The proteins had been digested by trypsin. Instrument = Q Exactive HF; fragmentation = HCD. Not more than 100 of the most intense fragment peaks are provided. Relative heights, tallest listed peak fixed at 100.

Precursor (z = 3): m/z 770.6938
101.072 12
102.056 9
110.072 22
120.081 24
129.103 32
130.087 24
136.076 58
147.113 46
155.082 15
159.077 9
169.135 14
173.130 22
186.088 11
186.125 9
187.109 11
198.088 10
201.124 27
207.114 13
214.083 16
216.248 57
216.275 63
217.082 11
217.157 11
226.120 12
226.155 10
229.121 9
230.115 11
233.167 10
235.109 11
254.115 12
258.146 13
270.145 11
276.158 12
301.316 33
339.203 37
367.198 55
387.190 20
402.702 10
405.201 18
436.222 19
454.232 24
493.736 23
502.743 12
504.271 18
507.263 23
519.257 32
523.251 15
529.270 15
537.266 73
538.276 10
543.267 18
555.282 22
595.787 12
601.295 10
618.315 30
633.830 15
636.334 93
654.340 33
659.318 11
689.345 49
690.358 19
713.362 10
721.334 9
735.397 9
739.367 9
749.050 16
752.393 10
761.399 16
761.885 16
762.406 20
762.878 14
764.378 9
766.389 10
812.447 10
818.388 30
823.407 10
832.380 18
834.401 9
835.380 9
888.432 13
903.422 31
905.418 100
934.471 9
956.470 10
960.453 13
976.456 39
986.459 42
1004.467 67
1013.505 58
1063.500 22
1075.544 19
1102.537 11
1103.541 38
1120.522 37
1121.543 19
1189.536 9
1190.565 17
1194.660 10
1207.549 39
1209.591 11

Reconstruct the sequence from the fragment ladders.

The precursor at m/z 770.6938 with charge 3+ has a neutral mass of 2309.060 Da.

Series: y; read from: C-terminus; start: water plus a proton (19.018):
y1 147.113: +128.095 = K
y2 276.158: +129.045 = E
y3 405.201: +129.043 = E
y4 504.271: +99.070 = V
y5 618.315: +114.044 = N
y6 689.345: +71.030 = A
y7 818.388: +129.043 = E
y8 905.418: +87.030 = S
y9 976.456: +71.038 = A
y10 1063.500: +87.044 = S
y11 1120.522: +57.022 = G
y12 1207.549: +87.027 = S
Delta mass, final y ion to intact peptide (MH+): 1102.52 = an unassigned stretch

Start at 1.007 (a proton) and follow the b series from the N-terminus:
b2 235.109: +234.102 = a gap that fits A + Y, or F + S, or H + P (order open)
b 832.380: +597.271 = an unassigned stretch
b 903.422: +71.042 = A
b 1004.467: +101.045 = T
b 1103.541: +99.074 = V
b 1190.565: +87.024 = S

What the steps support is [234.102 Da][597.271 Da]ATVSGSASEANVEEK; they leave the rest open.

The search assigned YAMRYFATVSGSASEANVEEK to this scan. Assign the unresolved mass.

234.102 = YA (calculated 234.100)
597.271 = MRYF (calculated 597.273)
The whole peptide comes to 2309.063 Da, against 2309.060 measured.

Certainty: very strong
Assigned peaks:
y8: 905.418
b8: 1004.467
imm Y: 136.076
y6: 689.345
y1: 147.113
b8-H2O: 986.459
y12: 1207.549
y9: 976.456
b9: 1103.541
y11: 1120.522
y1-H2O: 129.103
b7: 903.422
y7: 818.388
y5: 618.315
TV internal: 201.124
imm F: 120.081
y1-NH3: 130.087
b8-H2O^2: 493.736
y10: 1063.500
TV-CO internal: 173.130
y3-H2O: 387.190
a9: 1075.544
b9-H2O^2: 543.267
y4: 504.271
y3: 405.201
b6: 832.380
b10: 1190.565
y10-H2O^2: 523.251
y2-H2O: 258.146
a2: 207.114
y2: 276.158
b8^2: 502.743
b10^2: 595.787
b2: 235.109
VS internal: 187.109
AN internal: 186.088
SE internal: 217.082
RYFA internal: 538.276
SA internal: 159.077
imm E: 102.056
y12-H2O: 1189.536
VE internal: 229.121